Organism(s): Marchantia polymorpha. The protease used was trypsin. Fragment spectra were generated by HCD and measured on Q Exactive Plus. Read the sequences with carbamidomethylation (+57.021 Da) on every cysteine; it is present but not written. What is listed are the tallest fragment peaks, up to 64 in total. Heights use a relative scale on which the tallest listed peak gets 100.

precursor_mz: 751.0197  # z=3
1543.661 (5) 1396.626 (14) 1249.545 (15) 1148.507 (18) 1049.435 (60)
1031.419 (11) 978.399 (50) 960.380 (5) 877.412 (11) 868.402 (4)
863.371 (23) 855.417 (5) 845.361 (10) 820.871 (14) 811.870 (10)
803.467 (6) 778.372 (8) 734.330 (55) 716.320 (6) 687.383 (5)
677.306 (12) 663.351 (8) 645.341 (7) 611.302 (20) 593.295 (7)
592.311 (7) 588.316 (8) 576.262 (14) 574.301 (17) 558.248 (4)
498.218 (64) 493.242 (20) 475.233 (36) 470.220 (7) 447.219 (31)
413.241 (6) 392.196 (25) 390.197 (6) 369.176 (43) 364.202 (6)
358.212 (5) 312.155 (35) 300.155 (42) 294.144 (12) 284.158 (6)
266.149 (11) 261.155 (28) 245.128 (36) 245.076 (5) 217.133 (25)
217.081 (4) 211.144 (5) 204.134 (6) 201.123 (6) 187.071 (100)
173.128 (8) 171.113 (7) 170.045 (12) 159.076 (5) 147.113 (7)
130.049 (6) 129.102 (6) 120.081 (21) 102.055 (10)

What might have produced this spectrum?
1. (pyro)-QSLGELPFFTVADEGTEGEGGK [0.99]

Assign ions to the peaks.
y1 = 147.11 | y2 = 204.13 | y3 = 261.16 | y4 = 390.20 | y5 = 447.22 | y6 = 576.26 | y7 = 677.31 | y8 = 734.33 | y9 = 863.37 | y10 = 978.40 | y11 = 1049.44 | y12 = 1148.51 | y13 = 1249.55 | y14 = 1396.63 | y16++ = 820.87 | y17++ = 877.41 | b3 = 312.16 | b4 = 369.18 | b5 = 498.22 | b6 = 611.30 | b8 = 855.42 | y1-H2O = 129.10 | y6-H2O = 558.25 | y8-H2O = 716.32 | y9-H2O = 845.36 | y10-H2O = 960.38 | y11-H2O = 1031.42 | y16-H2O++ = 811.87 | y17-H2O++ = 868.40 | b3-H2O = 294.14 | b6-H2O = 593.30 | a3 = 284.16 | a5 = 470.22 | int GT = 159.08 | int LG = 171.11 | int SL-CO = 173.13 | int GE = 187.07 | int SL = 201.12 | int LP = 211.14 | int DE-CO = 217.08 | int PF-CO = 217.13 | int DE = 245.08 | int PF = 245.13 | int LGE = 300.16 | int LPF = 358.21 | int PFF = 392.20 | int LGEL = 413.24 | int PFFT = 493.24 | int PFFTV = 592.31 | int PFFTVA = 663.35 | imm(E) = 102.06 | imm(F) = 120.08

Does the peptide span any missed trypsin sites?
Missed sites: 0.

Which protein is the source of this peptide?
Coatomer subunit beta (AXG93_369s1130, A0A176VSJ2), residues 476 to 497.